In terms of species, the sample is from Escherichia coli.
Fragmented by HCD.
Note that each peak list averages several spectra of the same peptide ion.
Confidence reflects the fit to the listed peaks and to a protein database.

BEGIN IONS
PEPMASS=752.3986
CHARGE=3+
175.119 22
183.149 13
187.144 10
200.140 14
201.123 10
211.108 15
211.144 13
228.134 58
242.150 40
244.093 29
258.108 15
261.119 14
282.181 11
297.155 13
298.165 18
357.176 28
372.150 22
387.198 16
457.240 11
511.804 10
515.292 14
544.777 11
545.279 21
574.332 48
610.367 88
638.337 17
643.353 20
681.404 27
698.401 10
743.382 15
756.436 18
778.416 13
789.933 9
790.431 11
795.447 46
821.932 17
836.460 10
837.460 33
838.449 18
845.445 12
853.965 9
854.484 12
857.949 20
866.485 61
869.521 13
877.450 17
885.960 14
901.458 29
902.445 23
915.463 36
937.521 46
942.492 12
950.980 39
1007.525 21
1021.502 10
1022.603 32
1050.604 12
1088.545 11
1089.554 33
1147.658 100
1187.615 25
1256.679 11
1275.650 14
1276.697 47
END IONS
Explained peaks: 242.150 b3; 950.980 y18^2; 915.463 y17^2; 1022.603 y9-NH3; 244.093 int ADG; 357.176 int LADG; 175.119 y1; 1007.525 y19^2; 857.949 y16^2; 643.353 y5; 756.436 y6; 387.198 y3; 515.292 y4; 869.521 y7; 1256.679 y11; 511.804 y9-NH3^2
Candidate: GAILADGKTGDGC[Carbamidomethyl]GLLLQKPDR (high)
Explained intensity: 25%; Protein match: Glutamate synthase [NADPH] large chain (gltB, P09831); Location: 43-64; Species: Escherichia coli